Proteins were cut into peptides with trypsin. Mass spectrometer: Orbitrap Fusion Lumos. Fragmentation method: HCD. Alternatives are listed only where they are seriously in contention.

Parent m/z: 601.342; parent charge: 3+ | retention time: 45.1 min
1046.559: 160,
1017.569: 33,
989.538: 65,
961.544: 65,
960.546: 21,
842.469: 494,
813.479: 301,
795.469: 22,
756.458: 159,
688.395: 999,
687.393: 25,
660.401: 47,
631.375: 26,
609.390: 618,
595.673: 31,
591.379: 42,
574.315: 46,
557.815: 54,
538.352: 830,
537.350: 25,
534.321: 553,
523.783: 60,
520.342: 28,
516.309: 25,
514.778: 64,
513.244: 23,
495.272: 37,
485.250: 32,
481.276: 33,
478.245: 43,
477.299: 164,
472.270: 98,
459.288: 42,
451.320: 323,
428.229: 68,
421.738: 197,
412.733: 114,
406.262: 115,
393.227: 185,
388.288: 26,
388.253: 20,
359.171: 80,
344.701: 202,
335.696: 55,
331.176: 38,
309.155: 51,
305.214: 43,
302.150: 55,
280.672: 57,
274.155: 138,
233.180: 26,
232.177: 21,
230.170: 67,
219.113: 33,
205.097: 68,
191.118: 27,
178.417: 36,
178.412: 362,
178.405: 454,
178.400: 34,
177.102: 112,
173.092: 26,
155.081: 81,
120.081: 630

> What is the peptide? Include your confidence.
[+304.2071]-TAGPGPGFGFASK[+304.2071] (99%)

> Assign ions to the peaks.
451.320 -> y_1 | 538.352 -> y_2 | 609.390 -> y_3 | 756.458 -> y_4 | 813.479 -> y_5 | 960.546 -> y_6 | 1017.569 -> y_7 | 557.815 -> y_8++ | 406.262 -> b_1 | 477.299 -> b_2 | 534.321 -> b_3 | 631.375 -> b_4 | 688.395 -> b_5 | 842.469 -> b_7 | 989.538 -> b_8 | 1046.559 -> b_9 | 520.342 -> y_2-H2O | 591.379 -> y_3-H2O | 795.469 -> y_5-H2O | 459.288 -> b_2-H2O | 516.309 -> b_3-H2O | 660.401 -> a_5 | 961.544 -> a_8 | 155.081 -> GP internal | 177.102 -> GF-CO internal | 191.118 -> FA-CO internal | 205.097 -> GF internal | 219.113 -> FA internal | 302.150 -> PGF internal | 309.155 -> GPGP internal | 359.171 -> GPGF internal | 513.244 -> PGPGFG internal | 120.081 -> imm(F) | 305.214 -> intact tag

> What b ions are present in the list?
b1, b2, b3, b4, b5, b7, b8 and b9.

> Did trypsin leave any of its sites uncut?
None.

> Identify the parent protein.
Phosphatidylinositol 5-phosphate 4-kinase type-2 gamma (PIP4K2C, Q8TBX8), residues 15 to 27.

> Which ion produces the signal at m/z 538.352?
The peak at m/z 538.352 is the ion y_2, which here means the last 2 residues (SK), charge 1+.